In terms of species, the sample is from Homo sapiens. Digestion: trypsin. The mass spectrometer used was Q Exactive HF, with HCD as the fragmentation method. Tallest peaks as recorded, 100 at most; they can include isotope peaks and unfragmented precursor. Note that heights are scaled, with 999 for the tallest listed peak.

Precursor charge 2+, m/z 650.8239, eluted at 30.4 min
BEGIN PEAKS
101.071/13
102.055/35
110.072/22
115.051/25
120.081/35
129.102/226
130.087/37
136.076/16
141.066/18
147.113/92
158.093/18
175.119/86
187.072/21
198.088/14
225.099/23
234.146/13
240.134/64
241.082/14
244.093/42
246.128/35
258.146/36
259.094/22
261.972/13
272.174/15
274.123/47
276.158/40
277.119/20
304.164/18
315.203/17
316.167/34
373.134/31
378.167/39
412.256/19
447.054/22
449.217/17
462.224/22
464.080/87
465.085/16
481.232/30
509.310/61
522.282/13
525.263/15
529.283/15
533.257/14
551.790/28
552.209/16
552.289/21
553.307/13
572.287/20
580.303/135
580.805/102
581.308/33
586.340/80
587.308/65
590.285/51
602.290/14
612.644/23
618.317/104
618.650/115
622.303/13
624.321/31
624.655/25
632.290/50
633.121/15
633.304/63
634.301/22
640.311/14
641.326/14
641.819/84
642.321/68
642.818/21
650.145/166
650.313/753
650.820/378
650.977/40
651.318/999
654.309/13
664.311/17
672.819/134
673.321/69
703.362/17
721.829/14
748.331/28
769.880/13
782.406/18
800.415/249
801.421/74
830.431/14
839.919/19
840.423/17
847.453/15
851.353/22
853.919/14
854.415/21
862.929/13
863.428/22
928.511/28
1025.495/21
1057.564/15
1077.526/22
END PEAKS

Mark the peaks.
y1 +K at 147.113; y2 +E at 276.158; y4 +GE at 462.224; y5 +A at 533.257; y6 +G at 590.285; y7 +I at 703.362; y8 +P at 800.415; y9 +K at 928.511; y10 +E at 1057.564; y10^2 at 529.283; y12^2 +GE at 622.303; b2 +GG at 115.051; b3 +E at 244.093; b4 +E at 373.134; b11 at 1025.495; y1-H2O at 129.102; y1-NH3 at 130.087; y2-H2O at 258.146; y8-H2O at 782.406; precursor-H2O^2 at 641.819; precursor^2 at 650.820; imm E at 102.055; precursor-H2O^2+i at 642.321; precursor-H2O^2+2i at 642.818; y8+i at 801.421

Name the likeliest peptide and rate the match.
GGEEKPIGAGEEK (confidence 99%)

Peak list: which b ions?
b2, b3, b4 and b11.

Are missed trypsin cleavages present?
The peptide contains none.

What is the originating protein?
Threonine--tRNA ligase 1, cytoplasmic (TARS1, P26639), residues 14 to 26.

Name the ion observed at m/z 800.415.
m/z 800.415 is labelled y8, which refers to the last 8 residues (PIGAGEEK), charge 1+.